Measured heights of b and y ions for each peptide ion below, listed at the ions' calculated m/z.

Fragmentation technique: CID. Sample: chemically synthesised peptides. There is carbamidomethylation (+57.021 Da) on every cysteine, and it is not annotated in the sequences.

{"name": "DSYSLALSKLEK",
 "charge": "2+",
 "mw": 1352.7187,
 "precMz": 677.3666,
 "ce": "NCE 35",
 "mz_array": [788.4876,717.4505,604.3665,988.6037,619.8531,576.3372,901.5717,1207.6205,517.3344,389.2395,494.8055,637.2828,453.1616,1078.5779,276.1554,750.3668,1151.6670,366.1296,451.2895,837.3989,566.2457,965.4938,203.0663,394.7475],
 "intensity_array": [100,55,48,41,38,37,36,18,13,12,12,12,9,9,5,5,5,4,4,4,3,3,2,1],
 "label": ["y7","y6","y5","y9","y11(2+)","y10(2+)","y8","b11","y4","y3","y9(2+)","b6","b4","b10","y2","b7","y10","b3","y8(2+)","b8","b5","b9","b2","y7(2+)"]}

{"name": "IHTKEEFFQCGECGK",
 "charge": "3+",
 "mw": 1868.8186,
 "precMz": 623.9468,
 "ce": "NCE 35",
 "mz_array": [810.3451,710.2596,580.7904,550.2290,838.3182,493.2075,251.1503,516.7611,609.3355,352.1979,759.8212,364.1649,566.7311,204.1343,480.2929,738.3781,885.4465,985.3866,355.6335,862.3638,443.2269,660.8057,753.8377,878.8745,419.6628,1032.5149,833.8531,369.6927,689.3165,695.7737,1132.4551,1160.5735,240.6501,631.2524,1261.4977,1390.5402],
 "intensity_array": [100,45,39,31,20,17,16,12,11,10,10,9,9,8,8,7,7,7,6,6,5,5,5,5,4,4,3,2,2,2,2,2,1,1,1,1],
 "label": ["y13(2+)","y6","b9(2+)","y5","y7","y4","b2","b8(2+)","b5","b3","y12(2+)","y3","y9(2+)","y2","b4","b6","b7","y8","y6(2+)","b14(2+)","b7(2+)","b10(2+)","b12(2+)","y14(2+)","y7(2+)","b8","b13(2+)","b6(2+)","b11(2+)","y11(2+)","y9","b9","b4(2+)","y10(2+)","y10","y11"]}

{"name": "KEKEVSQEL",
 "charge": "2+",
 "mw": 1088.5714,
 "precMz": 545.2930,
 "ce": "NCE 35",
 "mz_array": [479.7456,515.2824,829.4414,614.3508,415.2243,961.4836,389.2031,701.3828,476.2351,832.4411,351.1951,481.2455,258.1448,261.1445,386.2398,958.4840,416.7242,704.3461,575.3035],
 "intensity_array": [100,28,21,20,11,11,10,10,8,8,7,7,5,5,5,5,3,3,2],
 "label": ["b8(2+)","b4","b7","b5","b7(2+)","y8","y3","b6","y4","y7","b6(2+)","y8(2+)","b2","y2","b3","b8","y7(2+)","y6","y5"]}

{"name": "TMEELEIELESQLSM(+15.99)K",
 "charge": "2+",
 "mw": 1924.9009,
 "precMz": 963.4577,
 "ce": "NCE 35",
 "mz_array": [709.3549,1217.5605,1080.5242,951.4816,838.3975,381.1802,1545.7352,1088.5179,1193.6083,846.3914,733.3073,494.2643,1432.6512,1322.6508,622.3229,975.4340,1304.5927,604.2647,847.4137,1632.7673,718.3711,491.1806,1779.8027,294.1482,362.1380,540.7657,912.9339,476.2444,1435.7349,661.8290],
 "intensity_array": [100,87,75,68,65,53,51,41,41,40,31,30,27,24,23,21,21,20,16,13,9,8,8,7,7,6,5,3,3,2],
 "label": ["y6","b10","y9","y8","y7","y3","b13","b9","y10","b7","b6","y4","b12","y11","y5","b8","b11","b5","y14(2+)","b14","y12(2+)","b4","b15","y2","b3","y9(2+)","y15(2+)","y8(2+)","y12","y11(2+)"]}

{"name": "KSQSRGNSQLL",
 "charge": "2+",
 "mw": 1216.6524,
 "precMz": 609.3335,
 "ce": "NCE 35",
 "mz_array": [543.7861,487.2441,1089.5647,587.3260,1002.5327,758.3904,845.4224,874.4741,973.4810,216.1343,245.1860,379.6988,574.3195,631.3409,787.4421,373.2445,644.3475],
 "intensity_array": [100,45,35,13,10,9,8,8,7,6,5,2,2,2,2,1,1],
 "label": ["b10(2+)","b9(2+)","y10","b5","y9","b7","b8","y8","b9","b2","y2","b7(2+)","y5","y6","y7","y3","b6"]}

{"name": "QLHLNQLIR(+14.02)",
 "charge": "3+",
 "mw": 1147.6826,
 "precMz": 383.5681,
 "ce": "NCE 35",
 "mz_array": [302.2187,415.3027,367.7008,303.6715,543.3613,189.1346,424.2429,329.2057,454.2773,272.1843,606.3358,510.8193,734.3944,208.1550,385.7478,657.4042,492.2929,242.1499,379.2088],
 "intensity_array": [100,70,24,18,14,12,11,9,9,8,8,6,6,4,4,3,2,1,1],
 "label": ["y2","y3","b6(2+)","b5(2+)","y4","y1","b7(2+)","y5(2+)","y7(2+)","y4(2+)","b5","y8(2+)","b6","y3(2+)","y6(2+)","y5","b4","b2","b3"]}